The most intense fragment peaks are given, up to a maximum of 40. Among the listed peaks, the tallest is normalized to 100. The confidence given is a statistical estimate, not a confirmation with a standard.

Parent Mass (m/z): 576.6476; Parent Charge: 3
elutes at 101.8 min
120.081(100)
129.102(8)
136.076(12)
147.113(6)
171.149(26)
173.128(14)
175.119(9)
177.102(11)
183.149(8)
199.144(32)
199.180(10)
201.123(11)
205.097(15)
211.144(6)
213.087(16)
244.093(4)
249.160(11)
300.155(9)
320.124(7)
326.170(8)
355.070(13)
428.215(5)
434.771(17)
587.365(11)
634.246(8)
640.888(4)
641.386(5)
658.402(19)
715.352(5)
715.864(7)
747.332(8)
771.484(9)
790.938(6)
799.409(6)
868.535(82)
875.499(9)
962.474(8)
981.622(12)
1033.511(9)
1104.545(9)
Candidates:
1) FGDGAADILPLAGLNKR | probable
Chemical formula: C77H126N22O23
Backbone bonds with an ion: 11 of 16
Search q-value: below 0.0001
Observed mass: 1726.921 Da
Order taken from the database: G4-A5, A6-D7, G13-K16
Peak assignments: 120.081 = imm(F), 175.119 = y(1), 177.102 = a(2), 183.149 = int. LP-CO, 205.097 = b(2), 211.144 = int. LP, 244.093 = int. DGA, 300.155 = int. ADI, 320.124 = b(3), 434.771 = y(8)^2, 587.365 = y(5), 634.246 = b(7), 640.888 = y(12)^2, 641.386 = y(12)^2 M+1, 658.402 = y(6), 747.332 = b(8), 771.484 = y(7), 790.938 = y(16)^2, 868.535 = y(8), 981.622 = y(9)
Probably mixed in: VVVPDIAAYDAFYKR, charge 3, m/z 576.31; its peaks: 199.144 = b(2), 799.409 = y(6), 962.474 = y(7), 1033.511 = y(8), 1104.545 = y(9)

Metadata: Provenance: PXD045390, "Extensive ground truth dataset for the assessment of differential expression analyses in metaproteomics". Digestion of the proteins employed trypsin. Fragment spectra were generated by HCD and measured on Orbitrap Exploris 480.